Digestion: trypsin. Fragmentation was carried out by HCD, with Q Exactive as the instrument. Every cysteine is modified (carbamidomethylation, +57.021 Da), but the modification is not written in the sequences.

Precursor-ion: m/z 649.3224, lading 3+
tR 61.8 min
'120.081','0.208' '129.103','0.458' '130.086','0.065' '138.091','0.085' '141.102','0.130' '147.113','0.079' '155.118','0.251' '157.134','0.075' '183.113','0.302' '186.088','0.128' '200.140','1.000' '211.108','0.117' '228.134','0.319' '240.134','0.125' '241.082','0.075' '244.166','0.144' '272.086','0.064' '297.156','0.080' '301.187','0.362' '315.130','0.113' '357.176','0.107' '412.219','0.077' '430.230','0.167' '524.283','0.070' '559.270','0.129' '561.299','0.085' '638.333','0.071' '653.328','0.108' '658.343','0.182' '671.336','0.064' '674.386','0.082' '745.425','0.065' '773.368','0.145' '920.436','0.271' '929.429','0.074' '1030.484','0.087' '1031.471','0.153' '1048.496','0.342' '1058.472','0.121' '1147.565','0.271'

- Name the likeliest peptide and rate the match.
  1) NLEEGQKVQFDVEEGPK - 99%

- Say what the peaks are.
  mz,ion
120.081,immonium F
129.103,y1-H2O
130.086,y1-NH3
147.113,y1
186.088,internal GQ
200.140,a2
211.108,b2-NH3
228.134,b2
244.166,y2
301.187,y3
315.130,internal EGQ
357.176,b3
412.219,y4-H2O
430.230,y4
559.270,y5
638.333,y11++
658.343,y6
773.368,y7
920.436,y8
1030.484,y9-H2O
1031.471,y9-NH3
1048.496,y9
1147.565,y10

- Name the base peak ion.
  The m/z 200.140 peak is a2, meaning the first 2 residues (NL), charge 1+, minus CO.

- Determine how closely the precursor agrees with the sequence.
  The calculated m/z comes out at 649.3216, for an error of +1.3 ppm.

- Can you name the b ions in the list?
  b2 and b3.